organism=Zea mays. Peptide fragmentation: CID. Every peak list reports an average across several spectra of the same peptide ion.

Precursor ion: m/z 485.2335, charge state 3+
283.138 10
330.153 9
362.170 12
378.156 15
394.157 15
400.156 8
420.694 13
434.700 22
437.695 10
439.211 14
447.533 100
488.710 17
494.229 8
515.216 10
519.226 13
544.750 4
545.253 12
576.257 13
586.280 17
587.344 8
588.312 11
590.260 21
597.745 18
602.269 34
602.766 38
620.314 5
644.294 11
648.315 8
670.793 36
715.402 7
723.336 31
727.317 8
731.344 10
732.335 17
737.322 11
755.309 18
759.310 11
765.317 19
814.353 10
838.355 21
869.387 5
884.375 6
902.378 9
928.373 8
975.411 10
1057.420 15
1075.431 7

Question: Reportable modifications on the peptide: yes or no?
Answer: No, none.

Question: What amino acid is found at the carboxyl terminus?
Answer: The residue is lysine (K).

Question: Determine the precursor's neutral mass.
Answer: First m/z − 1.00728, then × 3: 1452.679 Da.

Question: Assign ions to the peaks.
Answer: y10^3 (447.533), y9^2+i (602.766), y10^2 (670.793), y9^2 (602.269), y5 (723.336), b7^2 (434.700), y6 (838.355), y4 (586.280), y3 (439.211), y5^2 (362.170), y7 (975.411), b6 (731.344), DHF internal (400.156), y8^2 (544.750)

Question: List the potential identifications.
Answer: LHDLHDHFYEK, firm, 99%